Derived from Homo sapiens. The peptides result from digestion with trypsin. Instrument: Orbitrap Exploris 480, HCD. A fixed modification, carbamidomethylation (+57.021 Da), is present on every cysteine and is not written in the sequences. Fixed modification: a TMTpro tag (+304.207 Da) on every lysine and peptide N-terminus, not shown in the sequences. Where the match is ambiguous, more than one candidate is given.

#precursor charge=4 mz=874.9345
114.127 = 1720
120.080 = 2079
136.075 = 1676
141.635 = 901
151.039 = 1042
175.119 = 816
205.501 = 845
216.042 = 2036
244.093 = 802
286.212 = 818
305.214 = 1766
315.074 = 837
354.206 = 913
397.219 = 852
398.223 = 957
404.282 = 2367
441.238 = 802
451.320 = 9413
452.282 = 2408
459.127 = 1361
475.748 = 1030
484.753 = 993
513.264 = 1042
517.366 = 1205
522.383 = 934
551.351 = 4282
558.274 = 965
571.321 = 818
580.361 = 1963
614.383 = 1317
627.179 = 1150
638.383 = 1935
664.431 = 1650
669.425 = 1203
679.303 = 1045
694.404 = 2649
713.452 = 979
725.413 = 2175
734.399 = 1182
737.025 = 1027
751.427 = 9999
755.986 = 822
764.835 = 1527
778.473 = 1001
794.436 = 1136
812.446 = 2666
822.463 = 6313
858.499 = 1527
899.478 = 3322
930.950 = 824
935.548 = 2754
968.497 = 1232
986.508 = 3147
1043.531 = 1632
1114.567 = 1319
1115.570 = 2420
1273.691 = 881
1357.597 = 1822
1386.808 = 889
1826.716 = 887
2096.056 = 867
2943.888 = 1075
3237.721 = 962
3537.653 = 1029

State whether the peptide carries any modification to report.
Yes, it bears phosphorylation on Y10.

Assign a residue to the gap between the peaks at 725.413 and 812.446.
Difference 87.033, in line with serine (S) (residue mass 87.032).

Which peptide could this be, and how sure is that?
FVSSSSSGAY(ph)GGGYGGVLTASDGLLAGNEK
Conf.: 99%

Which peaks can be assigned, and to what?
451.320: y1 | 580.361: y2 | 694.404: y3 | 751.427: y4 | 822.463: y5 | 935.548: y6 | 452.282: b1 | 551.351: b2 | 638.383: b3 | 725.413: b4 | 812.446: b5 | 899.478: b6 | 986.508: b7 | 1043.531: b8 | 1114.567: b9 | 1357.597: b10 | 734.399: y4-17 | 794.436: b5-18 | 968.497: b7-18 | 244.093: int(NE) | 315.074: int(AY(ph)) | 459.127: int(SGAY(ph)) | 120.080: Imm-F | 136.075: Imm-Y | 216.042: Imm-Y(ph) | 305.214: whole tag

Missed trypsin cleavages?
Missed sites: 0.